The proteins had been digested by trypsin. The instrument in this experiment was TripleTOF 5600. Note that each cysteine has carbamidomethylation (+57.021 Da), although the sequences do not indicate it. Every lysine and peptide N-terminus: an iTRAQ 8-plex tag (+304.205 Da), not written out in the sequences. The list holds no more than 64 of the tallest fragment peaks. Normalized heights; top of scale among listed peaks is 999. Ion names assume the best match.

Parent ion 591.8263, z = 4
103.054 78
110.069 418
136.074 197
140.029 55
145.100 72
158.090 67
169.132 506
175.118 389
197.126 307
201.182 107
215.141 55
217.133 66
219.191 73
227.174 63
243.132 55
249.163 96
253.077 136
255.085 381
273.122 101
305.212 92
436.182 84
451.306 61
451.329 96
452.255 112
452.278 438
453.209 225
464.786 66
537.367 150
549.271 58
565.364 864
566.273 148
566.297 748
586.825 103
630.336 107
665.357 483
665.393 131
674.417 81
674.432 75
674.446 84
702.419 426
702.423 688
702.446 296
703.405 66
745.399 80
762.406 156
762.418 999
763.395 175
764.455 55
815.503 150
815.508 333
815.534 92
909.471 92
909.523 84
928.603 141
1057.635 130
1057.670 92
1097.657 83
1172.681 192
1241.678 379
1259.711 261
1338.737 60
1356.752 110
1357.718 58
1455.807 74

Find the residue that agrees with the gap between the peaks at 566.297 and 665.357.
The step is 99.060; valine (V) has residue mass 99.068 and matches it.

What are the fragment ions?
175.118 [y(1) +R], 453.209 [y(3) +YD], 566.297 [y(4) +I], 665.357 [y(5) +V], 762.418 [y(6) +P], 909.471 [y(7) +F], 452.278 [b(1) +F], 565.364 [b(2) +L], 702.423 [b(3) +H], 815.508 [b(4) +I], 928.603 [b(5) +I], 1057.635 [b(6) +E], 1172.681 [b(7) +D], 586.825 [b(7) 2+], 1259.711 [b(8) +S], 1356.752 [b(9) +P], 1455.807 [b(10) +V], 158.090 [y(1)-NH3], 273.122 [y(2)-NH3], 436.182 [y(3)-NH3], 549.271 [y(4)-NH3], 745.399 [y(6)-NH3], 1241.678 [b(8)-H2O], 1338.737 [b(9)-H2O], 537.367 [a(2)], 674.432 [a(3)], 169.132 [internal-PV-CO], 197.126 [internal-PV], 227.174 [internal-II], 243.132 [internal-IE], 110.069 [imm H], 136.074 [imm Y], 305.212 [tag ion]

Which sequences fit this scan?
FLHIIEDSPVFPVIYDR
Chance of being right: 99%